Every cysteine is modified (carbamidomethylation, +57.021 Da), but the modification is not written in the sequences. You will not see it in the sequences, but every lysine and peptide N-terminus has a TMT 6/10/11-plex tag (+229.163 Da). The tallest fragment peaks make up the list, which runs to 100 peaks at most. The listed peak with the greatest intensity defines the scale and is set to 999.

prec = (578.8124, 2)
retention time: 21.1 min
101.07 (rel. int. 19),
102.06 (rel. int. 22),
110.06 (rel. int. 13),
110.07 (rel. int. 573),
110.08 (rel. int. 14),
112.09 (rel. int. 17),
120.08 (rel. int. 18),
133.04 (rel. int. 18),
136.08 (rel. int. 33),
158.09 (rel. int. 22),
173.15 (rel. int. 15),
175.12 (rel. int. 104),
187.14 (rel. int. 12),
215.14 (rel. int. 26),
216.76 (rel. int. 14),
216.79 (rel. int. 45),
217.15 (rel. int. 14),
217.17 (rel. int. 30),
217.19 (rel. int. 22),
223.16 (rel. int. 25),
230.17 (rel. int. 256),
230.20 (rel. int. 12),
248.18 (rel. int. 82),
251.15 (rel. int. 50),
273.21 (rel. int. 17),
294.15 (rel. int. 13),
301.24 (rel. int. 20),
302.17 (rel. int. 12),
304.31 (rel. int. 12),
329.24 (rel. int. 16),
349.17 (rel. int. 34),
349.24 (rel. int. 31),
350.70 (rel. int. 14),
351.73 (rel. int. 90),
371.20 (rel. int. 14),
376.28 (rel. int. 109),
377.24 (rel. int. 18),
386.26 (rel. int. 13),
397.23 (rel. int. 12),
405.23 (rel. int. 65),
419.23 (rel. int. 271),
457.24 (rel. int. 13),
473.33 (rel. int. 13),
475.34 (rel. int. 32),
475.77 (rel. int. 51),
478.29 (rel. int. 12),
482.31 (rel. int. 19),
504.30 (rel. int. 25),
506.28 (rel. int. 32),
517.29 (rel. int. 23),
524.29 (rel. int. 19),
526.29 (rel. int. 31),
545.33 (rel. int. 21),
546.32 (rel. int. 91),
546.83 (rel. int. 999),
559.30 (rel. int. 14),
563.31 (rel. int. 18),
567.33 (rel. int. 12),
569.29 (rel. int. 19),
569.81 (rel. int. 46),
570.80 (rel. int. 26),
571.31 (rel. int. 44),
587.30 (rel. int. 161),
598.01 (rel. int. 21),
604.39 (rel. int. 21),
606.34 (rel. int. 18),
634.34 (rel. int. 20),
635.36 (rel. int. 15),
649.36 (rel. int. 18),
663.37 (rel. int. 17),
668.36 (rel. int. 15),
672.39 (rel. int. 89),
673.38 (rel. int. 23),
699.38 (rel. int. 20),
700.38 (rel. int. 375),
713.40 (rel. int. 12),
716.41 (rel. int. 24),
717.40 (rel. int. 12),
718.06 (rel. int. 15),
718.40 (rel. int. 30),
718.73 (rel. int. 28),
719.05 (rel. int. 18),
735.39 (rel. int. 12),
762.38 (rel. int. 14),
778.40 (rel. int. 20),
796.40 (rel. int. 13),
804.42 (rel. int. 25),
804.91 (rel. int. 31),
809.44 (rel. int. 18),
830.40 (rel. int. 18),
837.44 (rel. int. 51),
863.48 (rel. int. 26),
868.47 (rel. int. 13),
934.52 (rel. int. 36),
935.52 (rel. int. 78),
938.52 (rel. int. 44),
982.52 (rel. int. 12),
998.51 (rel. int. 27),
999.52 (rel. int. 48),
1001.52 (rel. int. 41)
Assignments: [(110.07, "imm H"), (700.38, "b4"), (419.23, "b5++"), (230.17, "whole tag"), (587.30, "b3"), (672.39, "a4"), (837.44, "b5"), (475.77, "b6++"), (569.81, "prec-H2O++"), (526.29, "b7++"), (102.06, "imm E"), (569.29, "b3-H2O"), (559.30, "a3"), (457.24, "y4"), (302.17, "y3-H2O")]
Possible sequences:
- ENNIHLTS (90%)
PTMs: only the fixed ones; Theoretical neutral mass: 1155.6087 Da; Mass error: +1.3 ppm; Intensity explained: 38%; Precursor neutral mass: 1155.610 Da; Order taken from the database: E1-N3

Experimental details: Taxonomy: Rattus norvegicus. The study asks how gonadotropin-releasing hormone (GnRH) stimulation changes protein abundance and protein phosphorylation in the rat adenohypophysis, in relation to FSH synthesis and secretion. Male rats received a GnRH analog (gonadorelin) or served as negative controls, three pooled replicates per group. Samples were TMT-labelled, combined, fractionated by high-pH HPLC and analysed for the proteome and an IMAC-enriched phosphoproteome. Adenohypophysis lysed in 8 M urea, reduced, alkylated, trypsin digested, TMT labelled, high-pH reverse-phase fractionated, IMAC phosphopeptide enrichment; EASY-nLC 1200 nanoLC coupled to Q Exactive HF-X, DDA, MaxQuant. Conditions of this sample: material: adenohypophysis; multiplexed conditions: negative control and GnRH (gonadorelin) treated. Protease used: trypsin. The data were collected using HCD fragmentation.